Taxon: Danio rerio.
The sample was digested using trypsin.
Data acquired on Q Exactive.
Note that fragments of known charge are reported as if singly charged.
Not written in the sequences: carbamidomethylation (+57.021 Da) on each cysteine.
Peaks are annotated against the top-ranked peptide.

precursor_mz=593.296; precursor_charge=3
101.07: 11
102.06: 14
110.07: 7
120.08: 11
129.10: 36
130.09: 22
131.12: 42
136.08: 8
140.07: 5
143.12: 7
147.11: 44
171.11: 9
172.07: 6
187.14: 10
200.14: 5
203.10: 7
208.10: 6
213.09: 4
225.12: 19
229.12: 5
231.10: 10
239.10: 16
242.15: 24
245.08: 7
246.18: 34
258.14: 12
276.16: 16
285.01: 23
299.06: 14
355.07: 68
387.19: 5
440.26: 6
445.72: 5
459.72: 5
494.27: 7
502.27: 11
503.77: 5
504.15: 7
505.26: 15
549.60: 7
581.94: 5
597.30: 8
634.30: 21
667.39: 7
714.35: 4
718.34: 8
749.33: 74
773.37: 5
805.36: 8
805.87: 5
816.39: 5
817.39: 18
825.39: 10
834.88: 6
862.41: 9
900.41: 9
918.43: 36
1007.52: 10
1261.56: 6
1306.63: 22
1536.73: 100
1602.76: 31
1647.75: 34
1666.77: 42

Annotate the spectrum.
- y1+ +K, 147.11
- y2+ +E, 276.16
- y3++ +E, 203.10
- y8++, 503.77
- y11+ +NGE, 1306.63
- y12++ +E, 718.34
- y13+ +T, 1536.73
- b2+ +LQ, 242.15
- b14++, 816.39
- y1-H2O+, 129.10
- y1-NH3+, 130.09
- y2-H2O+, 258.14
- y3-H2O+, 387.19
- y14-NH3+, 1647.75
- b2-NH3+, 225.12
- immonium Q, 101.07
- immonium E, 102.06
- immonium F, 120.08

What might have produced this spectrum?
1. LQTENGEFGRQLEEK [secure, 99%]

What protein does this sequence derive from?
Myosin heavy chain, fast skeletal muscle (myhz1.3, B8A569), residues 1282 to 1296 (not unique: other genes encoding it, 5).

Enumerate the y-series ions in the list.
y1, y2, y3, y8, y11, y12 and y13.